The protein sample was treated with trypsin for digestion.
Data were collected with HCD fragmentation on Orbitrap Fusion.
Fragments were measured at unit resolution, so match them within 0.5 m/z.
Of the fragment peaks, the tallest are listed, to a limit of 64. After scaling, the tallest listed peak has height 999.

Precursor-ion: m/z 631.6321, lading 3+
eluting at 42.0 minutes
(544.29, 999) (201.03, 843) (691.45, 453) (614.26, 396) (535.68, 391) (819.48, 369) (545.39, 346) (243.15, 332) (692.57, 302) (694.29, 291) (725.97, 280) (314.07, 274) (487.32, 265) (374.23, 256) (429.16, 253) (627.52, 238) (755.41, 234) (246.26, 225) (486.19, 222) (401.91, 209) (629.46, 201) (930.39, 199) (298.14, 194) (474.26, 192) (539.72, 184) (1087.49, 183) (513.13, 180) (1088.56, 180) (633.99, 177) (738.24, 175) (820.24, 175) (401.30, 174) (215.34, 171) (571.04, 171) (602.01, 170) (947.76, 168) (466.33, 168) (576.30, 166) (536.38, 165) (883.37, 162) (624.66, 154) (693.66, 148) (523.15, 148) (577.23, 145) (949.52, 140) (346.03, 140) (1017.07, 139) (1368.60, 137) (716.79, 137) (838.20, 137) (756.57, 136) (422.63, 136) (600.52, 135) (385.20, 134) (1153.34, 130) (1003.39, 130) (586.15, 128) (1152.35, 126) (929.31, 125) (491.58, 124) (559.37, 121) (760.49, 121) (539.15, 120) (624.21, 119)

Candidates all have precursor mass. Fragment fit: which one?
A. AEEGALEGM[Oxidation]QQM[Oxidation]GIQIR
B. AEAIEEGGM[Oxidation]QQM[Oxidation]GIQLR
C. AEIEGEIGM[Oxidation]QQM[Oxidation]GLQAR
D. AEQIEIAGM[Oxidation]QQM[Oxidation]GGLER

C. How many b and y ions does each candidate match? 3 for A, 3 for B, 14 for C and 6 for D.

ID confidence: 99%
Peak annotations:
246.26,y2
374.23,y3
487.32,y4
544.29,y5
691.45,y6
819.48,y7
576.30,y10(2+)
725.97,y13(2+)
201.03,b2
314.07,b3
629.46,b6
602.01,b11(2+)
760.49,b14(2+)
545.39,y5+i